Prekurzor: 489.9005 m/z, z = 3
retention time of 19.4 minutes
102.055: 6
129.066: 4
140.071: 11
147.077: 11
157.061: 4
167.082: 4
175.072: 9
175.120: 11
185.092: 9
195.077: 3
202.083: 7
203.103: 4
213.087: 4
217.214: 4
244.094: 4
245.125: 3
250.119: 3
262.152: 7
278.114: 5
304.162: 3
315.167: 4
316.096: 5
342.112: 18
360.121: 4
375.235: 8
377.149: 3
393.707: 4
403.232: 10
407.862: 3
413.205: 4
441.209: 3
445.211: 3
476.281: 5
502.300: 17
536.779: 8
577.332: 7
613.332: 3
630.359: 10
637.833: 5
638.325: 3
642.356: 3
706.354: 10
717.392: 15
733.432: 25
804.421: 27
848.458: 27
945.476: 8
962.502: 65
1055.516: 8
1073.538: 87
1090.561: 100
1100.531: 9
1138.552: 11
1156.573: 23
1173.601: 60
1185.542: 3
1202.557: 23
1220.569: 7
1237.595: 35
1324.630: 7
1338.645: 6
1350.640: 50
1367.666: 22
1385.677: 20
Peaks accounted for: y1 +R = 175.120, y2 +S = 262.152, y3 +I = 375.235, y4 +T = 476.281, y5 +T = 577.332, y6 +R = 733.432, y7 +D = 848.458, y8 +N = 962.502, y9 +Q = 1090.561, y10 +M(ox) = 1237.595, y10 3+ = 413.205, y11 +T = 1338.645, y2-NH3 = 245.125, y8-NH3 = 945.476, y9-NH3 = 1073.538, y9-H2O 2+ = 536.779, y10-CH4SO = 1173.601, y10-NH3 = 1220.569, b2-H2O = 213.087, b3-H2O = 360.121, a1 = 102.055, a2 = 203.103, internal-TM(ox)Q = 377.149
Best candidate: ETM(ox)QNDRTTISR [0.99]
Mods: oxidation on M3
Molecular formula: C56H98N20O24S
Theoretical neutral mass: 1466.6784 Da
Mass error: +0.9 ppm
Intensity explained: 55%
Backbone bonds with an ion: 11 of 11
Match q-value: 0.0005
Taxon: Homo sapiens

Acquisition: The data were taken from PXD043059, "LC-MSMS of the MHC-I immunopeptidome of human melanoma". Organism of origin: Homo sapiens. The sample: extract: MHC class I immunoprecipitated peptides. There was no protease digestion in this experiment. The peptides were measured on orbitrap.